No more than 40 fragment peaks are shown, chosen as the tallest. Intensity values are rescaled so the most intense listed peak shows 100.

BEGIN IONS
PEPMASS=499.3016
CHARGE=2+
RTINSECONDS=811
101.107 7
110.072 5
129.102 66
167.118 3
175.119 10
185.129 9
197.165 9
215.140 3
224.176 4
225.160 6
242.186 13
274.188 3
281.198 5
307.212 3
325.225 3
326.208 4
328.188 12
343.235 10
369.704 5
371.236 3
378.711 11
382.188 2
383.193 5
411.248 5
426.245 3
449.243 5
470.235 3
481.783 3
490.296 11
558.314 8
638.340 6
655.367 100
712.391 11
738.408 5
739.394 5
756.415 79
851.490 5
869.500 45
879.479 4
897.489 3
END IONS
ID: KLTPFHVR [confident]
Calculated mass: 996.5869 Da
Error: +1.8 ppm
Share of listed intensity explained: 74%
Bond coverage: 7 of 7
Protein: Uncharacterized protein (Amuc_0332, B2UMW5)
Residues: 9-16
Protein's organism: Akkermansia muciniphila
Observed mass: 996.589 Da
Order not shown by the fragments: none
Annotated peaks: 175.119 y(1), 274.188 y(2), 411.248 y(3), 558.314 y(4), 655.367 y(5), 328.188 y(5)++, 756.415 y(6), 378.711 y(6)++, 869.500 y(7), 242.186 b(2), 343.235 b(3), 638.340 y(5)-NH3, 738.408 y(6)-H2O, 739.394 y(6)-NH3, 369.704 y(6)-H2O++, 851.490 y(7)-H2O, 426.245 y(7)-H2O++, 224.176 b(2)-H2O, 225.160 b(2)-NH3, 325.225 b(3)-H2O, 326.208 b(3)-NH3, 101.107 a(1), 490.296 prec-H2O++, 215.140 internal LT, 382.188 internal PFH, 110.072 imm H

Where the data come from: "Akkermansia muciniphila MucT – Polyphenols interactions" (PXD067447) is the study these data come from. The material is from Akkermansia muciniphila ATCC BAA-835. Conditions of this sample: strain: MucT (ATCC BAA-835); material: cells; medium: basal medium; treatment: vehicle control; time: 21 h. enzyme=trypsin. Instrument = Orbitrap Exploris 480; fragmentation = HCD.